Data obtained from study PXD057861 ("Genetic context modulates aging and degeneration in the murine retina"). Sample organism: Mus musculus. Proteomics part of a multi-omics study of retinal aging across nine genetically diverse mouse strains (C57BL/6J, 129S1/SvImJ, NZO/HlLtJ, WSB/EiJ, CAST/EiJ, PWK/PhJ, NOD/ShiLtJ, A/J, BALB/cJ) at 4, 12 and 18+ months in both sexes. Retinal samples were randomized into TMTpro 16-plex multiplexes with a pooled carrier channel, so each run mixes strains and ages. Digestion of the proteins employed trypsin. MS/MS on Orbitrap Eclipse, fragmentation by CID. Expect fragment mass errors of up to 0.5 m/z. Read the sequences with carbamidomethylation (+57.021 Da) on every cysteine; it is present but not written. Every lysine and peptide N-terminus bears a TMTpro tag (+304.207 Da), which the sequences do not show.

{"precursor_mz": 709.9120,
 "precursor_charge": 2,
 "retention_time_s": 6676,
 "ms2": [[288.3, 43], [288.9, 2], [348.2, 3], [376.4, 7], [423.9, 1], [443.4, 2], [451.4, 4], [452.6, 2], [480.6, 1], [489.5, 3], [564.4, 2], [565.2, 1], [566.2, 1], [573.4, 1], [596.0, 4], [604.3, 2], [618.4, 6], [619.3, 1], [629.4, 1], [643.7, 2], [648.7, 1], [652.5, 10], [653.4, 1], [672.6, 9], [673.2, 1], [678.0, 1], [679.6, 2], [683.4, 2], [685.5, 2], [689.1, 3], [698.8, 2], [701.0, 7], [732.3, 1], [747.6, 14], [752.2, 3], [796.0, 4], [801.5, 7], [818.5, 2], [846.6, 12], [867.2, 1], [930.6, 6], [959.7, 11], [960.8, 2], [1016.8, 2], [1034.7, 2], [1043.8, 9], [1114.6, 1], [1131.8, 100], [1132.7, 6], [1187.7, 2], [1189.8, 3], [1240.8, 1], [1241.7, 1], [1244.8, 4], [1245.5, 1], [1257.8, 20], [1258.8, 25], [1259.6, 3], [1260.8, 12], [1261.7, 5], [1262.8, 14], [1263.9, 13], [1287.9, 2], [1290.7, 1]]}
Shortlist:
1. ALEEVLGDLR (confident)
Mods: only the fixed ones
Calculated mass: 1417.8101 Da
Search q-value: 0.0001
Neutral mass: 1417.809 Da
Order not shown by the fragments: none
Fragment matches:
  288.3 y2
  348.2 a1
  376.4 b1
  489.5 b2
  618.4 b3
  619.3 b3 13C
  672.6 y6
  701.0 parent-H2O++
  747.6 b4
  801.5 y7
  818.5 a5
  846.6 b5
  930.6 y8
  959.7 b6
  960.8 b6 13C
  1016.8 b7
  1043.8 y9
  1131.8 b8
  1132.7 b8 13C
  1244.8 b9